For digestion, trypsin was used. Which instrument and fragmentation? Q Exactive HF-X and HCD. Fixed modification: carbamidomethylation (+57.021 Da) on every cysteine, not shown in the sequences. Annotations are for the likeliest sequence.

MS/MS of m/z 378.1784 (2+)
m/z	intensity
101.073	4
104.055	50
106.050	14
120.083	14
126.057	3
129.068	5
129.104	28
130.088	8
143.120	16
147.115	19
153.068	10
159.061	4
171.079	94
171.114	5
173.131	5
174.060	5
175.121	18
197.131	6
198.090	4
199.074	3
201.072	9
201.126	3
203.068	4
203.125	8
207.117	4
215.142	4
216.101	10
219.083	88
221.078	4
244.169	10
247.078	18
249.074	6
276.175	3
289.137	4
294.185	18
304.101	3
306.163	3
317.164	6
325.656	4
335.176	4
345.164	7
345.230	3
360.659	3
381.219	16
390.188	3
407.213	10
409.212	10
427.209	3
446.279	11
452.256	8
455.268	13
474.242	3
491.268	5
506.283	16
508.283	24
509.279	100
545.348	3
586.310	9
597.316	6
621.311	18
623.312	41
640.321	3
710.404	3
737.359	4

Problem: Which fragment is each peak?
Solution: y(5) at 509.28 | a(2) at 219.08 | imm. M at 104.06 | y(1)-H2O at 129.10 | y(1) at 147.12 | b(2) at 247.08 | y(2) at 294.19 | y(3) at 381.22 | imm. F at 120.08 | internal GAS at 216.10 | y(1)-NH3 at 130.09 | y(4) at 452.26 | y(5)-H2O at 491.27 | internal GA at 129.07 | internal GA-CO at 101.07 | internal GAS-H2O at 198.09 | y(2)-H2O at 276.18 | y(6) at 640.32 | b(3) at 304.10

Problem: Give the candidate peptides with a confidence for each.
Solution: DMGASFK - confident

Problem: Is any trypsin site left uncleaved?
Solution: No.

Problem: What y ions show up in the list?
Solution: y1, y2, y3, y4, y5 and y6.

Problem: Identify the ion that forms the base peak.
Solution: m/z 509.279 represents y(5), namely the last 5 residues (GASFK), charge 1+.

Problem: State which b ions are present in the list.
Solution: b2 and b3.